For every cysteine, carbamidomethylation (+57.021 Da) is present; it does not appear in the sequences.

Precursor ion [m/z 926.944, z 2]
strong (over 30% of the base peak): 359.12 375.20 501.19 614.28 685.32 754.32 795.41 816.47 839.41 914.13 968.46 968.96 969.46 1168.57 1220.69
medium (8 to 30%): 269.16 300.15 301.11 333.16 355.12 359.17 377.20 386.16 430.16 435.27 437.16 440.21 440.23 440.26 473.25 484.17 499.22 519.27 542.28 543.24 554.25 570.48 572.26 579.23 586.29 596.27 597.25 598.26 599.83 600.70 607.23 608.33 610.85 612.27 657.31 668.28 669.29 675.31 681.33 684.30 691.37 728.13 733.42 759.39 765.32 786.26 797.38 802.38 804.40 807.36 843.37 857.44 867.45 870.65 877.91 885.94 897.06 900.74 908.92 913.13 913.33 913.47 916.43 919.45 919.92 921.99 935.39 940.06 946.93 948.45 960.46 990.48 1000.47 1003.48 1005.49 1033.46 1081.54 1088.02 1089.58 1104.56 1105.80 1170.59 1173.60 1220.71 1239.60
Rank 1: AANDELASLEGM[Oxidation]FLEAR
Assignment confidence: 90%
Modified residues: oxidation on M12
Molecular formula: C78H125N21O29S
Explained intensity: 32%
Backbone bonds with an ion: 7 of 16
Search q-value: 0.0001
From protein: Oligoendopeptidase F (CCNA_03422, A0A0H3CEW3)
Residues: 36-52
Taxon: Caulobacter vibrioides
Measured neutral mass: 1851.873 Da
Stretches of unproven order: A1-E5, G11-L14, E15-R17
Fragment ions:
y3 375.20
y7 839.41
y8 968.46
y9 1081.54
y10 1168.57
y11 1239.60
b5 501.19
b6 614.28
b7 685.32
y10-CH4SO 1104.56
b4-NH3 355.12
b5-NH3 484.17
b6-H2O 596.27
b6-NH3 597.25
b7-NH3 668.28
b8-H2O 754.32
internal-LEG 300.15
internal-NDE 359.12
internal-ANDE 430.16

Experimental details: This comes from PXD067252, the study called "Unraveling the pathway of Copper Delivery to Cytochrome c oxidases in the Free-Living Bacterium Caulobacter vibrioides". The sample was sourced from Caulobacter vibrioides NA1000. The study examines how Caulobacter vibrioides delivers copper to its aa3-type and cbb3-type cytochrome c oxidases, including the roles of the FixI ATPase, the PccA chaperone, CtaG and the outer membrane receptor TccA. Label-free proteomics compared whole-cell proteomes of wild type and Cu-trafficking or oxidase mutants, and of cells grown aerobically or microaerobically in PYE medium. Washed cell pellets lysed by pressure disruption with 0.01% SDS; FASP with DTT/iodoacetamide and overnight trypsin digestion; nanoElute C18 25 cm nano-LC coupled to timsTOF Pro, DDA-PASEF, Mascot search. Digestion of the proteins employed trypsin. The peptides were measured on timsTOF Pro.